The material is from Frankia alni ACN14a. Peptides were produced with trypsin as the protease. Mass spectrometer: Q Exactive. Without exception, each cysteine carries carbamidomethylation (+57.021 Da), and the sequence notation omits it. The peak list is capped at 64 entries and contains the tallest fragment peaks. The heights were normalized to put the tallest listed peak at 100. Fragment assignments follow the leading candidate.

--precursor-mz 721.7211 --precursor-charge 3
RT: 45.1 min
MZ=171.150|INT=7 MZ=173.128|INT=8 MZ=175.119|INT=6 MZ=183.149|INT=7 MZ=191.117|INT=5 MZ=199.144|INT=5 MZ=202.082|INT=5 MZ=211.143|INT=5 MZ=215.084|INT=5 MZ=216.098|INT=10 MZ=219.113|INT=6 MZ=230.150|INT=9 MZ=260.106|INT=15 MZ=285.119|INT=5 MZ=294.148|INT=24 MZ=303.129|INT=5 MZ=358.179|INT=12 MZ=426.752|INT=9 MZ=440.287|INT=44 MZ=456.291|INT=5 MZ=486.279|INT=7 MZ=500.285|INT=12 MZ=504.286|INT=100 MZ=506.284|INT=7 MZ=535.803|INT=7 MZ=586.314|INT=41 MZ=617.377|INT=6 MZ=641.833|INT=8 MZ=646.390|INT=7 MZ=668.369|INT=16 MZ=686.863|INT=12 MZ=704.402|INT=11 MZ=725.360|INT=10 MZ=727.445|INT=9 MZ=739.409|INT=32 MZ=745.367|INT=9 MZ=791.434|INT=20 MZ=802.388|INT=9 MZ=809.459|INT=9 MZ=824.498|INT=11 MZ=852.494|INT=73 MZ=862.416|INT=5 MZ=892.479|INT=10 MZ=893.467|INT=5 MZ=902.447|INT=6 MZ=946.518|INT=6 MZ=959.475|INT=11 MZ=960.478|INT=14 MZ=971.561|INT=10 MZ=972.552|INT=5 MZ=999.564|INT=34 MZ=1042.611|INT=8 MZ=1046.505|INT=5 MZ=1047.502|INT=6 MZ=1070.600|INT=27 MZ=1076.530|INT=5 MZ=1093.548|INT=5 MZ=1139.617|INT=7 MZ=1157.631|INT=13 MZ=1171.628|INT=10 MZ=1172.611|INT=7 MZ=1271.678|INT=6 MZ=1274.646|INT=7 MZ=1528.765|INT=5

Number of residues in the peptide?
Residues: 20.

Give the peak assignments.
y(2) 294.148
y(4) 504.286
y(6) 704.402
y(7) 791.434
y(8) 892.479
y(10) 1093.548
b(2) 199.144
b(4) 456.291
b(6) 668.369
b(7) 739.409
b(8) 852.494
b(8)++ 426.752
b(9) 999.564
b(9)++ 500.285
b(10) 1070.600
b(10)++ 535.803
b(11) 1157.631
b(12) 1271.678
b(13)++ 686.863
y(2)-CH4SO 230.150
y(4)-CH4SO 440.287
y(10)-NH3 1076.530
b(11)-H2O 1139.617
b(15)-H2O 1528.765
a(2) 171.150
a(8) 824.498
a(9) 971.561
a(10) 1042.611
int. IP-CO 183.149
int. FA-CO 191.117
int. SN 202.082
int. IP 211.143
int. NT 216.098
int. FA 219.113
int. SNT-H2O 285.119
int. SNT 303.129
int. PIM[Oxidation] 358.179

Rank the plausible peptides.
VVTRPDAIFASNTSSIPIM[Oxidation]K
Probability correct: 99%
Competing matches: none
Probable co-eluting peptide: AGMVSLNGGTGGLSPHGPFGGYK [z=3] - b(3) 260.106, y(7) 725.360, y(8) 862.416, y(9) 959.475, y(10) 1046.505